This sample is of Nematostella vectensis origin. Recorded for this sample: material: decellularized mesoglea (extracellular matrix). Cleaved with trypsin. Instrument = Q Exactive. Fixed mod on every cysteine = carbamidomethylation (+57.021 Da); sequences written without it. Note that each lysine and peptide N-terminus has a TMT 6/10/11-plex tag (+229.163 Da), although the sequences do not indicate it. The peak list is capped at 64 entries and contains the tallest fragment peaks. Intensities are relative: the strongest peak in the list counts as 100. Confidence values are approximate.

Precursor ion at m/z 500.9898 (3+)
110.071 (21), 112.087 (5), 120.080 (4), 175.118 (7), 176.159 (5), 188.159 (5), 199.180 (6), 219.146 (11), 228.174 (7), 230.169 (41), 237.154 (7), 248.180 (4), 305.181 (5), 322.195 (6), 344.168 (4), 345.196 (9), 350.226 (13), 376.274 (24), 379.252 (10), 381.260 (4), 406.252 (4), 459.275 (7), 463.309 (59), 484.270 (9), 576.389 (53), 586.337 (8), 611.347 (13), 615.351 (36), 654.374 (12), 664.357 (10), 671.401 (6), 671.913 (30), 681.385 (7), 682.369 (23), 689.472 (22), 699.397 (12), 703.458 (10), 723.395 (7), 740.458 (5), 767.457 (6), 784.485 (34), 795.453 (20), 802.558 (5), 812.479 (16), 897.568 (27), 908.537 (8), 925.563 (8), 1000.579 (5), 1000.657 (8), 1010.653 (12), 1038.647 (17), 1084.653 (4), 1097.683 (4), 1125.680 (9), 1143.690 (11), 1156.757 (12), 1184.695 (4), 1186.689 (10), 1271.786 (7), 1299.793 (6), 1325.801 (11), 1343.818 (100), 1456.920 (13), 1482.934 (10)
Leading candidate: DRPTIILSK (secure, 99%)
Modified residues: only the fixed ones; Calculated monoisotopic mass: 1499.9441 Da; Precursor error: +2.3 ppm; Explained intensity: 50%; Bond coverage: 7 of 8; Measured neutral mass: 1499.948 Da
Annotation: 463.309 y2; 576.389 y3; 230.169 whole tag; 784.485 a5; 897.568 a6; 376.274 y1; 682.369 b4-NH3; 689.472 y4; 795.453 b5-NH3; 1038.647 b7; 812.479 b5; 699.397 b4; 1010.653 a7; 1156.757 y8; 1125.680 b8; 345.196 b1; 484.270 b2-NH3; 925.563 b6; 1000.657 y7; 908.537 b6-NH3; 681.385 b4-H2O; 671.401 a4; 112.087 immonium R-NH3; 802.558 y5; 1097.683 a8